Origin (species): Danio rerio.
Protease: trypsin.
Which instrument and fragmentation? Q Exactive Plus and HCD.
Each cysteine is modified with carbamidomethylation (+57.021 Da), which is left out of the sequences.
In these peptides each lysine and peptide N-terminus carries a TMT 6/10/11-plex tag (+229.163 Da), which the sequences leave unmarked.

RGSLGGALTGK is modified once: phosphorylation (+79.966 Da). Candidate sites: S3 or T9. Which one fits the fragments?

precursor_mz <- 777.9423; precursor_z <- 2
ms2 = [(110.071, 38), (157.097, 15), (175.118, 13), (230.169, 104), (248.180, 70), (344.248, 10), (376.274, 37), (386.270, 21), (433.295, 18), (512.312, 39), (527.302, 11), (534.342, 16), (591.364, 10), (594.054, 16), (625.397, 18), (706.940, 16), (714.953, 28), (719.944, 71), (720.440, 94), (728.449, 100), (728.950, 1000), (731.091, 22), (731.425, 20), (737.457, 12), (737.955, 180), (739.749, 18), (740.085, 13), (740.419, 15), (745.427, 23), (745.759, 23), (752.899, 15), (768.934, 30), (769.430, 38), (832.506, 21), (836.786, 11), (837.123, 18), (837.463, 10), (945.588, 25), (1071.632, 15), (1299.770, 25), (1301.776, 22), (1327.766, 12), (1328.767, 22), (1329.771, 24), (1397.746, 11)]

It is on S3, making the peptide RGS(+79.97)LGGALTGK. Checked against y3 at 534.342, y7 at 832.506 and y8 at 945.588: S3 fits, no fit for T9.

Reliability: 99%
Annotation: [(728.95, "precursor-H3PO4^2+"), (230.17, "intact tag"), (512.31, "b3-H3PO4"), (769.43, "precursor-NH3^2+"), (376.27, "y1"), (768.93, "precursor-H2O^2+"), (945.59, "y8"), (386.27, "b1"), (832.51, "y7"), (433.30, "y2"), (625.40, "b4-H3PO4"), (534.34, "y3"), (1071.63, "y10-H3PO4")]